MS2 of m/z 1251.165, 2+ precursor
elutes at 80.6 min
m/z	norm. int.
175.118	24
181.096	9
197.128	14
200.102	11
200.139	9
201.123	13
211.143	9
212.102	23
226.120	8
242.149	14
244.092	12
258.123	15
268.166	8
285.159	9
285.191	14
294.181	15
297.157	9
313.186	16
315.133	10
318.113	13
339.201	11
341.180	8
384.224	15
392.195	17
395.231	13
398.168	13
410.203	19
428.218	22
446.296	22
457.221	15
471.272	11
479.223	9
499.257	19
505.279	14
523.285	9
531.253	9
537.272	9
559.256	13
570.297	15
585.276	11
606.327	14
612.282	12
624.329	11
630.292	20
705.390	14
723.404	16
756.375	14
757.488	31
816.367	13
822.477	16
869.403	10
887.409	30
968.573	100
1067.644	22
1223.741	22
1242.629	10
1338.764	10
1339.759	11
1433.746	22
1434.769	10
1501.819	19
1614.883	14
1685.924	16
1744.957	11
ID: MDAAGLAWAIYDGVVPNPTITVVK (near certain)
Modifications: none
Molecular formula: C115H181N27O33S
Calculated monoisotopic mass: 2500.3036 Da
Explained intensity: 46%
Cleavages seen: 12 of 23
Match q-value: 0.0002
Source protein: Lactaldehyde reductase (fucO, P0A9S2)
Residues: 54-77
Precursor neutral mass: 2500.315 Da
Order not fixed by the main ion series: M1-A3, A4-L6, G13-V14, P16-N17, P18-I20, T21-K24
Fragment annotation: int. AAG = 200.102 | int. AGL = 242.149 | int. AAGL = 313.186 | b3 = 318.113 | int. PNPT = 410.203 | y4 = 446.296 | int. PNPTI = 523.285 | b6 = 559.256 | b7-H2O = 612.282 | b7 = 630.292 | y7 = 757.488 | b8 = 816.367 | b9-H2O = 869.403 | b9 = 887.409 | y9 = 968.573 | y10 = 1067.644 | y12 = 1223.741 | parent-NH3++ = 1242.629 | y13 = 1338.764 | y13 13C = 1339.759 | y14 = 1501.819 | y15 = 1614.883 | y16 = 1685.924

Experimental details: The biological material was derived from Escherichia coli. enzyme=trypsin. Instrument used: Q Exactive. Fragmentation used: HCD.